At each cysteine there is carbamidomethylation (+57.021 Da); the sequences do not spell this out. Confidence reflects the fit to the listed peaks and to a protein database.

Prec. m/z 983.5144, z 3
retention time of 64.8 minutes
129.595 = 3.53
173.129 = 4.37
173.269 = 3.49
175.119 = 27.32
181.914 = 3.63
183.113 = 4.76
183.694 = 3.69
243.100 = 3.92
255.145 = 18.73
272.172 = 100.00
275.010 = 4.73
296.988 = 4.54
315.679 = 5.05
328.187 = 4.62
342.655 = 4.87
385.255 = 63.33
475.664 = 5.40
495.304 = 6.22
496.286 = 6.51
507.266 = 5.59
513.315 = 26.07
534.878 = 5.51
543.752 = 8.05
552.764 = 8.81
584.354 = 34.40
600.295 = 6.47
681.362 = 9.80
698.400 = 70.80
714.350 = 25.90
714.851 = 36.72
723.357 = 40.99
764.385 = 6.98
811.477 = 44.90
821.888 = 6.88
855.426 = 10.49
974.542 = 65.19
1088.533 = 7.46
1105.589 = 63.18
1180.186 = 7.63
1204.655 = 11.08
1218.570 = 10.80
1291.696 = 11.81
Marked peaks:
mz,ion
175.119,y1
272.172,y2
385.255,y3
513.315,y4
584.354,y5
698.400,y6
811.477,y7
974.542,y8
1105.589,y9
1204.655,y10
1291.696,y11
552.764,b10^2
723.357,b13^2
255.145,y2-NH3
495.304,y4-H2O
496.286,y4-NH3
681.362,y6-NH3
543.752,b10-H2O^2
600.295,b11-H2O^2
714.350,b13-H2O^2
714.851,b13-NH3^2
764.385,b14-NH3^2
328.187,internal LDV
507.266,internal VMYI
Sequence: QVDQGRGFESILDVLSVMYINAQLPR
Posterior probability: 99%
Bond coverage: 13 of 25

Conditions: Derived from Homo sapiens. Digested with trypsin. Precursors were fragmented using HCD.